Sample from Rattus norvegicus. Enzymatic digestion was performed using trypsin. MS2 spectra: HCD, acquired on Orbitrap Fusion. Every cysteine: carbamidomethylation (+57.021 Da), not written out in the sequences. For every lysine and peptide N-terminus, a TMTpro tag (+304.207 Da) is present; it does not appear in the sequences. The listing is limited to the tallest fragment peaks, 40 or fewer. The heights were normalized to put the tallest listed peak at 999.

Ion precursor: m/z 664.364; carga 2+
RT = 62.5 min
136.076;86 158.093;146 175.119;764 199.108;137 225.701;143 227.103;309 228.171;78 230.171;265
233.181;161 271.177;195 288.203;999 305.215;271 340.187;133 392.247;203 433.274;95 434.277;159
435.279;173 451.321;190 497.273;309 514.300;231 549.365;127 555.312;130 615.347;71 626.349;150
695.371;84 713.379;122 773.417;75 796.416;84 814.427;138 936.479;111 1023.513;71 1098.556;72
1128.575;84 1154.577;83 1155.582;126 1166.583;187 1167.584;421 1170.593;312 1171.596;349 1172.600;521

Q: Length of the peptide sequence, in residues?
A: 9 residues long.

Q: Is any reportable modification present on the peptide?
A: No, there is none to report.

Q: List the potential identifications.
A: {"SYASTPELR": "99%"}

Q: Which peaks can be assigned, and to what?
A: 288.20 -> y2+, 175.12 -> y1+, 227.10 -> internal-PE, 497.27 -> y4-NH3+, 305.22 -> tag ion, 514.30 -> y4+, 392.25 -> b1+, 271.18 -> y2-NH3+, 626.35 -> b3+, 158.09 -> y1-NH3+, 814.43 -> b5+, 199.11 -> internal-TP, 340.19 -> internal-PEL, 555.31 -> b2+, 713.38 -> b4+, 936.48 -> y8+, 136.08 -> Imm-Y, 695.37 -> b4-H2O+, 796.42 -> b5-H2O+, 773.42 -> y7+, 615.35 -> y5+

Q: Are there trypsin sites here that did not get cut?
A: Count: 0.

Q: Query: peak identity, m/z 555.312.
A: That's b2+ at m/z 555.312, in other words the first 2 residues (SY), charge 1+.